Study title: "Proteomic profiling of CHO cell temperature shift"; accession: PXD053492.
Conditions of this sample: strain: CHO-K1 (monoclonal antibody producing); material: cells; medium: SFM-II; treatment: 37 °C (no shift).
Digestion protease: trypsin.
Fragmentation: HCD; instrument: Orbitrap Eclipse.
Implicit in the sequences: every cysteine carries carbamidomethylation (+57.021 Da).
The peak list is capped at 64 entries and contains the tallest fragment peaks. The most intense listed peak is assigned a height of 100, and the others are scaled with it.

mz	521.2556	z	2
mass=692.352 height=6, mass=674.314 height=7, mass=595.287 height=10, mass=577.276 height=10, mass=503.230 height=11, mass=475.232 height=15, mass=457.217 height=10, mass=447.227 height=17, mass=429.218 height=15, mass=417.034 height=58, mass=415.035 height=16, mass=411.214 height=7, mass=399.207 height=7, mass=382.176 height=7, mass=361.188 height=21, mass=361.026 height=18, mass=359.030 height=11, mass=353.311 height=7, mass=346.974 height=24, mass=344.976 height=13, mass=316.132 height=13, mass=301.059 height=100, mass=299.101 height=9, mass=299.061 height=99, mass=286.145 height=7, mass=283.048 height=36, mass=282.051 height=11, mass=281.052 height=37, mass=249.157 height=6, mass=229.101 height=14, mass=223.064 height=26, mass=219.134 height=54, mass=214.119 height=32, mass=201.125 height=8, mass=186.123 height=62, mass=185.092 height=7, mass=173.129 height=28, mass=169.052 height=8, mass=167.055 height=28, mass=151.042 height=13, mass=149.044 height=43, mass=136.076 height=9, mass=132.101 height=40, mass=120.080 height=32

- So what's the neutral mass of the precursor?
  It comes to 1040.497 Da, via (m/z − 1.00728) × 2.

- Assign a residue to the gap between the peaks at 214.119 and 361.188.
  The gap amounts to 147.069; the matching residue is phenylalanine (F) at residue mass 147.068.

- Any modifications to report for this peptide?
  The answer is no.

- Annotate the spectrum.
  y1 +I at 132.10, y2 +S at 219.13, y4 +PM at 447.23, b2 +NV at 214.12, b3 +F at 361.19, b5 +FS at 595.29, y2-H2O at 201.13, y4-H2O at 429.22, b5-H2O at 577.28, a2 at 186.12, int SPM at 316.13, int FFS at 382.18, immonium F at 120.08

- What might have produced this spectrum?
  NVFFSPMSI (0.99)

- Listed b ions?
  b2, b3 and b5.

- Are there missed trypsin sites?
  No, none.